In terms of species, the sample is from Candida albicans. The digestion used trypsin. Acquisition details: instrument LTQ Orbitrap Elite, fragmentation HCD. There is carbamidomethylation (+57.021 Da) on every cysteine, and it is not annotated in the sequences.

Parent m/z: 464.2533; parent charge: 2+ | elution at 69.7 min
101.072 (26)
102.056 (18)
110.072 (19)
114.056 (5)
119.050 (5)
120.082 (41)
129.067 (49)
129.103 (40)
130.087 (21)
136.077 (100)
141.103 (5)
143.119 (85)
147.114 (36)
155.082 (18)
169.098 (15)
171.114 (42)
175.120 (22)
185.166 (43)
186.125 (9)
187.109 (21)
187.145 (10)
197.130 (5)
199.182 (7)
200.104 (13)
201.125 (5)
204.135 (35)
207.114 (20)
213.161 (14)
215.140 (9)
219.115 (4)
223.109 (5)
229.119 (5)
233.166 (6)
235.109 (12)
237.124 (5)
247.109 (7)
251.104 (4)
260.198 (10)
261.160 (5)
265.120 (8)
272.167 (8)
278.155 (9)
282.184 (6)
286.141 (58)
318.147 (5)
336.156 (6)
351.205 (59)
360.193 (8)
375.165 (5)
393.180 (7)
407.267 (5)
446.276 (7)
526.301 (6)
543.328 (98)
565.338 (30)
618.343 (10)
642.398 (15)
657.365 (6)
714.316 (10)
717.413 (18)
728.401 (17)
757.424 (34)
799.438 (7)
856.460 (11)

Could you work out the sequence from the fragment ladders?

Neutral precursor mass: 926.492 Da, from m/z 464.2533 at charge 2+.

y-ion series, C-terminus onward, starting at 19.018 (water plus a proton):
y1 147.114: +128.096 = K
y2 204.135: +57.021 = G
y3 351.205: +147.070 = F
y5 565.338: +214.133 = a gap that may be L/I + T (this step gives no order)
y6 728.401: +163.063 = Y
y7 799.438: +71.037 = A
y8 856.460: +57.022 = G
Between the last y ion and the whole peptide (MH+): 71.04 = A

b series read N-terminus first; origin at a proton (1.007):
b 129.067: +128.060 = a gap that may be Q, or A + G (this step gives no order)
b 200.104: +71.037 = A

From these steps alone: AGAY{214.133}FGK.

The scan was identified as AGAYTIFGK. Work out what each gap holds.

TI accounts for the 214.133 gap (calc. 214.132).
Peptide mass: 926.486 Da (calculated).

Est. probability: 99%
Matched peaks:
mz,ion
147.114,y(1) +K
204.135,y(2) +G
351.205,y(3) +F
565.338,y(5) +TI
728.401,y(6) +Y
799.438,y(7) +A
856.460,y(8) +G
129.067,b(2) +AG
200.104,b(3) +A
129.103,y(1)-H2O
130.087,y(1)-NH3
186.125,y(2)-H2O
187.109,y(2)-NH3
101.072,a(2)
318.147,int(AYT-H2O)
336.156,int(AYT)
393.180,int(GAYT)
120.082,immonium F
136.077,immonium Y
Another precursor seems to contribute: GIDVPALSR (2+), giving b(2) 171.114, y(1) 175.120, b(3) 286.141, y(4) 446.276, y(5) 543.328, y(6) 642.398, y(7) 757.424